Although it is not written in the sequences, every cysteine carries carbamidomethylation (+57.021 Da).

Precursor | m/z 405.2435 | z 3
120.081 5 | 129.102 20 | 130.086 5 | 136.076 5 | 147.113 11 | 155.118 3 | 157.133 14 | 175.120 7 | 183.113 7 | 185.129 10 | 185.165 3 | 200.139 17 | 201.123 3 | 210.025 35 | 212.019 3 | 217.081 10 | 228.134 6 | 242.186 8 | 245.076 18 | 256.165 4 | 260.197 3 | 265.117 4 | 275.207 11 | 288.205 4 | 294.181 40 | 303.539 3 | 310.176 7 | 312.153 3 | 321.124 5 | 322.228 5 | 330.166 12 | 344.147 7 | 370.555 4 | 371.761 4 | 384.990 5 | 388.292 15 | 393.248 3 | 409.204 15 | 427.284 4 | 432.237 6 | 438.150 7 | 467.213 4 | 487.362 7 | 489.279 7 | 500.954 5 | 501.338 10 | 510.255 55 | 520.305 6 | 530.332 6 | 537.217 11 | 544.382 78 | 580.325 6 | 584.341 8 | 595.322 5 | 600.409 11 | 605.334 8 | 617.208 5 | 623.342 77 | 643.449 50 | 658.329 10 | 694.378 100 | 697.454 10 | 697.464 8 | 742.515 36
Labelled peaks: {"y1-H2O+": 129.102, "y1-NH3+": 130.086, "y1+": 147.113, "a2+": 200.139, "b2+": 228.134, "internal-VVG": 256.165, "y2+": 275.207, "y6++": 322.228, "internal-DEV": 344.147, "y7++": 371.761, "y3+": 388.292, "y4+": 487.362, "y5+": 544.382, "y6+": 643.449, "y7+": 742.515}
Peptide: NIDEVVGVLKK, confident
Mods: none
Molecular formula: C54H96N14O17
Error: +0.7 ppm
Species: Chlamydomonas reinhardtii
Precursor neutral mass: 1212.709 Da
Another precursor seems to contribute: LAITDFK (2+), giving b2+ 185.129, y2+ 294.181, y3+ 409.204, y4+ 510.255, y5+ 623.342, y6+ 694.378

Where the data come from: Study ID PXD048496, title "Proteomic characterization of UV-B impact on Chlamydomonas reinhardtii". The specimen is from Chlamydomonas reinhardtii. Sample conditions: material: cells, membrane-enriched pellet; treatment: control (UV-B blocked); time: 16 h; medium: High Salt Medium. Proteins were subjected to digestion with trypsin. Recorded on Q Exactive HF.